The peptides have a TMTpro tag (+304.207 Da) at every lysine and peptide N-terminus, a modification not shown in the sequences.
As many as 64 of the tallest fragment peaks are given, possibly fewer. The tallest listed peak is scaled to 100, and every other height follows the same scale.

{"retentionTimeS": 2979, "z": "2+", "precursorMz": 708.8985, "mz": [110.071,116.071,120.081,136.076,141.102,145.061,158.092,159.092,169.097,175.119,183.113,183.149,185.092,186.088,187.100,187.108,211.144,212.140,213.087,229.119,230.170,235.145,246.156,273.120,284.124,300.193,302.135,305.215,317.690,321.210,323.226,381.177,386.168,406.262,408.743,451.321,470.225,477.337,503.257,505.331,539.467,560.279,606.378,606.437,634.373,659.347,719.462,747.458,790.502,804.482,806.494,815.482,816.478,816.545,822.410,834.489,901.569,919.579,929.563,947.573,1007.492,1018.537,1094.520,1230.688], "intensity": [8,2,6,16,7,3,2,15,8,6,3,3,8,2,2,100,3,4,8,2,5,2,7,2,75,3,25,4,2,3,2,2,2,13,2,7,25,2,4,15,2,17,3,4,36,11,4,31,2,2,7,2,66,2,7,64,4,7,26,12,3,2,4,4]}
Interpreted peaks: {"187.108": "y2 +PA", "302.135": "y3 +D", "470.225": "y5 +PA", "406.262": "b1 +T", "505.331": "b2 +V", "634.373": "b3 +E", "747.458": "b4 +L", "834.489": "b5 +S", "947.573": "b6 +I", "1230.688": "b9 +PAD", "169.097": "y2-H2O", "284.124": "y3-H2O", "816.478": "b5-H2O", "929.563": "b6-H2O", "477.337": "a2", "606.378": "a3", "719.462": "a4", "806.494": "a5", "919.579": "a6", "183.149": "internal IP-CO", "185.092": "internal DP-CO", "211.144": "internal IP", "213.087": "internal DP", "229.119": "internal VE", "381.177": "internal PADP", "305.215": "tag ion"}
Matches: {"TVELSIPADPA": "99%"}
Modified residues: only the fixed ones
Precursor mass error: -0.6 ppm
Share of listed intensity explained: 76%
Cleavages seen: 8 of 10
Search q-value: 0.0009
Protein match: Acetyl-CoA carboxylase 1 (Acaca, Q5SWU9)
Residues: 1991-2001

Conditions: The sample analysed here came from Mus musculus. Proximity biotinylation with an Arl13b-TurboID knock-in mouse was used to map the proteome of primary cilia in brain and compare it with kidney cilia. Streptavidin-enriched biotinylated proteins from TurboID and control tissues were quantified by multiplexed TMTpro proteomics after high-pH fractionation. Enzyme used for proteolysis: trypsin. The spectra were recorded with HCD fragmentation.